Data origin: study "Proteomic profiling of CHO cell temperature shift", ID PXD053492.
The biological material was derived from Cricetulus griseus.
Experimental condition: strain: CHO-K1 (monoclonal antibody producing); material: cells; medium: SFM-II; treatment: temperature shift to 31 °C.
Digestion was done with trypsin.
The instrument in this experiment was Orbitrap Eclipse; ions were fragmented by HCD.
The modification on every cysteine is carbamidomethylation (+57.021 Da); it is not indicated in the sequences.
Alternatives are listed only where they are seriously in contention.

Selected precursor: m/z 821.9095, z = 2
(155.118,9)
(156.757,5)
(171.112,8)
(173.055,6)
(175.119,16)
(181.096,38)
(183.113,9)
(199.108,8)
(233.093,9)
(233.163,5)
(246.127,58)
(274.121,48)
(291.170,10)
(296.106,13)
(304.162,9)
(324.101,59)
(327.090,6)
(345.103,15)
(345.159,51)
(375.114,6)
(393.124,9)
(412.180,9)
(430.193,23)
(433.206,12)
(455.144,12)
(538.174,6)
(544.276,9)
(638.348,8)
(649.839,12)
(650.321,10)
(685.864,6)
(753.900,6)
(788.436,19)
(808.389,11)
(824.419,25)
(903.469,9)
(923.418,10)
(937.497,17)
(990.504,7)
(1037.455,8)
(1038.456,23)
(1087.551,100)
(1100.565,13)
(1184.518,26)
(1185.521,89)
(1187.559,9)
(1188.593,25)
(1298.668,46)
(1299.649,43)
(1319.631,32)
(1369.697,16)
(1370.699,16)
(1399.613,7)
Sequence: CLAPTYLGEFSLSGK
Certainty: 99%
Competing matches: n/a
Modifications: only the fixed ones
Calculated mass: 1641.8072 Da
Error: -1.7 ppm
Matched intensity: 30%
Bonds covered: 7 of 14
Protein match: Deoxyhypusine synthase (Dhps, G3HCV7)
Location: 142-156
Species: Cricetulus griseus
Annotation: a2 at 246.127, b2 at 274.121, y3 at 291.170, b3 at 345.159, y6 at 638.348, y12 2+ at 649.839, y8 at 824.419, y9 at 937.497, y10 at 1100.565, y12 at 1298.668, y13 at 1369.697, y13 13C at 1370.699
Likely interfering peptide: GDDGIFDDNFIEER, 2+, precursor 821.35. Ions: b2 at 173.055, y1 at 175.119, y2 at 304.162, b4 at 345.103, y3 at 433.206, y8 at 1037.455, y9 at 1184.518